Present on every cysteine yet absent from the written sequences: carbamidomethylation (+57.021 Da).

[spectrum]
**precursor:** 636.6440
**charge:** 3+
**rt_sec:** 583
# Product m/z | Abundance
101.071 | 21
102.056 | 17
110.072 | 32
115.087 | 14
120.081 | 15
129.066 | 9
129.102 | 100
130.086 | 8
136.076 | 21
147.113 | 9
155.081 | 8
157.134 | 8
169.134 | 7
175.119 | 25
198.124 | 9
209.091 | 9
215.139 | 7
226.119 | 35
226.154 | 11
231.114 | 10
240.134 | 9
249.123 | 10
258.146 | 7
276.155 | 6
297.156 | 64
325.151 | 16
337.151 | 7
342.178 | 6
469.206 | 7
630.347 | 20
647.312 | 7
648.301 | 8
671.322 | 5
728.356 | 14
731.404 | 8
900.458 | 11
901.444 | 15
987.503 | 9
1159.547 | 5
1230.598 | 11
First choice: [-17.0265]-QGGVQPQAGDGAQTPKEEK (prob. 99%)
Mods: cyclisation to pyroglutamate on the N-terminus
Monoisotopic mass: 1906.9021 Da
Explained intensity: 52%
Bond coverage: 9 of 18
Protein match: E3 ubiquitin-protein ligase TRIM56 (TRIM56, Q9BRZ2)
Protein's organism: Homo sapiens
Fragment matches: immonium Q at 101.071; immonium E at 102.056; y1-H2O at 129.102; y1-NH3 at 130.086; y1 at 147.113; y2-H2O at 258.146; y2 at 276.155; a4 at 297.156; b4 at 325.151; y5 at 630.347; y13-NH3(2+) at 671.322; y14(2+) at 728.356; y6 at 731.404; y9 at 987.503; y11 at 1159.547; y12 at 1230.598

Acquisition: The analysed material came from Homo sapiens. Conditions of this sample: strain: HUVEC (primary human umbilical vein endothelial cells); material: endothelial cells; treatment: interleukin 1-beta; extract: nuclear protein fraction; method: label-free DDA, Q Exactive. Protease: trypsin. Fragmentation technique: HCD.